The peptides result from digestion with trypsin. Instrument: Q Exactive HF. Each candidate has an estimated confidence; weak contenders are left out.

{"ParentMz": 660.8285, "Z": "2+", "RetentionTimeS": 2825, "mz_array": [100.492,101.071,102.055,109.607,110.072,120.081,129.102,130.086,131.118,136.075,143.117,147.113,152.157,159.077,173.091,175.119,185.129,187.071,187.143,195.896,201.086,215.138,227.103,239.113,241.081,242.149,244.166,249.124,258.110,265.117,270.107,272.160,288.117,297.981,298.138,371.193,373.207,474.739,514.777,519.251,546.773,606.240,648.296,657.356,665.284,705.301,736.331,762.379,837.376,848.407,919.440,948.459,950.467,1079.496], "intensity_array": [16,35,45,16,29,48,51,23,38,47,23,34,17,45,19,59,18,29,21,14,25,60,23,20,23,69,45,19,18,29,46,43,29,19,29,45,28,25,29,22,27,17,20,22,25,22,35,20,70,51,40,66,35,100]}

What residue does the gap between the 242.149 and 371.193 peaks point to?
Gap: 129.044 | Match: glutamate (E) | Residue mass: 129.043

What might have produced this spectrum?
IQELTAMEETR (0.99)

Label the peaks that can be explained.
175.12 -> y1 +R | 665.28 -> y5 | 736.33 -> y6 +A | 837.38 -> y7 +T | 950.47 -> y8 +L | 1079.50 -> y9 +E | 242.15 -> b2 +IQ | 371.19 -> b3 +E | 101.07 -> imm Q | 102.06 -> imm E
Probably mixed in: DATIASLEETNR, charge 2, m/z 660.32; its peaks: 187.07 -> b2 | 288.12 -> b3 | 519.25 -> y4 | 648.30 -> y5 | 848.41 -> y7